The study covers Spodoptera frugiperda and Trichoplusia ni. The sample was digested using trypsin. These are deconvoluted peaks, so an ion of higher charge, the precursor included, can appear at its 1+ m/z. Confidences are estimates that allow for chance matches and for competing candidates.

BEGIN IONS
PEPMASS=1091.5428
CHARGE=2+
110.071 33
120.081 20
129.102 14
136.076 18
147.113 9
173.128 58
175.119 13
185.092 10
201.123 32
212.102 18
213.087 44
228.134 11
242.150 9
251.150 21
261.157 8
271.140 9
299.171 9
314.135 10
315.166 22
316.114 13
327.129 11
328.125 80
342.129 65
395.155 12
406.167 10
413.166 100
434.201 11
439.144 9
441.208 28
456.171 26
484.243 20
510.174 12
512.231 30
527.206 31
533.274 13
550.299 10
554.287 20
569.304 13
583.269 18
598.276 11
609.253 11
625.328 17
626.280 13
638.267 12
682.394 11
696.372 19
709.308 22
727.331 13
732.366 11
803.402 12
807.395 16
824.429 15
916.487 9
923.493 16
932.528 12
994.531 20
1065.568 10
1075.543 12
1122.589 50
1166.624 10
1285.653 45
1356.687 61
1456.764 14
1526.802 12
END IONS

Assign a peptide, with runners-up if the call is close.
SINPDEAVAYGAAVQAAILHGD
ID confidence: 99%

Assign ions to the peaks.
[(413.166, "int. PDEA"), (328.125, "y3+"), (342.129, "int. PDE"), (1356.687, "y14+"), (173.128, "a2+"), (1122.589, "y12+"), (1285.653, "y13+"), (213.087, "int. PD"), (110.071, "imm H"), (201.123, "b2+"), (512.231, "int. PDEAV"), (441.208, "y4+"), (456.171, "int. NPDE"), (709.308, "b7-H2O+"), (315.166, "b3+"), (251.150, "int. LH"), (994.531, "y10+"), (696.372, "y7+"), (136.076, "imm Y"), (212.102, "int. NP"), (583.269, "int. PDEAVA"), (625.328, "y6+"), (807.395, "y8-NH3+"), (923.493, "y9+"), (824.429, "y8+"), (316.114, "int. DEA"), (727.331, "b7+"), (1526.802, "y16+"), (327.129, "int. NPD"), (228.134, "int. IN"), (1065.568, "y11+"), (185.092, "int. PD-CO"), (271.140, "int. QAA"), (242.150, "int. AVA"), (299.171, "int. AVQ")]